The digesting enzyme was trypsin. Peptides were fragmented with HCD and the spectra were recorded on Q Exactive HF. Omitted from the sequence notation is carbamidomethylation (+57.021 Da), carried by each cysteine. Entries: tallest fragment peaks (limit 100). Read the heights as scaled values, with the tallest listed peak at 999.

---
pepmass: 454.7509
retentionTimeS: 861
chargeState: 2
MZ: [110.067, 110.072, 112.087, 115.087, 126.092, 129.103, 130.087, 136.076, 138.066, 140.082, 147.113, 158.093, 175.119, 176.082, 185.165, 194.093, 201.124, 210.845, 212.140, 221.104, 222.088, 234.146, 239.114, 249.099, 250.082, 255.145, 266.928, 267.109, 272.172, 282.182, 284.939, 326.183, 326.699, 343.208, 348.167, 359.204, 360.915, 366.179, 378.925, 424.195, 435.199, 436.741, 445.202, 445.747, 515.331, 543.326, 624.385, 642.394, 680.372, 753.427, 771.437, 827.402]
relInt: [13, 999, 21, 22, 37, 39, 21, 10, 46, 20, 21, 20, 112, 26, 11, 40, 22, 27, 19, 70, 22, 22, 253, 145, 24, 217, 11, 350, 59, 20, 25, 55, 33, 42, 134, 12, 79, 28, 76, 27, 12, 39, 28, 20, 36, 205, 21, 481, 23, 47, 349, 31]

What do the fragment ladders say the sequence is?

The neutral mass calculated from the precursor m/z 454.7509 and charge 2+ is 907.487 Da.

Beginning at water plus a proton (19.018), read the y ions from the C-terminus:
y1 175.119: +156.101 = R
y2 272.172: +97.053 = P
y3 343.208: +71.036 = A
y5 543.326: +200.118 = a gap that could be L/I + S, or T + V
y6 642.394: +99.068 = V
y7 771.437: +129.043 = E
MH+ - last y ion: 137.06 = H

b ions: N-terminus first, starting mass one proton (1.007):
b2 267.109: +266.102 = a gap that could be E + H
b3 366.179: +99.070 = V

From these steps alone: HEV<gap 200.118>APR.

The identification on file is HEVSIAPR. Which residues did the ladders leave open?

200.118 Da is SI, whose residues add up to 200.116.
Peptide mass: 907.488 Da (calculated).

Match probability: 0.99
Peak assignments:
- immonium H, 110.072
- immonium R-17, 112.087
- y1-17, 158.093
- y1, 175.119
- internal SI, 201.124
- a2, 239.114
- b2-18, 249.099
- y2-17, 255.145
- b2, 267.109
- y2, 272.172
- internal IAP, 282.182
- y3-17, 326.183
- y3, 343.208
- b3-18, 348.167
- b3, 366.179
- b4-18, 435.199
- p-18^2, 445.747
- y5, 543.326
- y6-18, 624.385
- y6, 642.394
- y7-18, 753.427
- y7, 771.437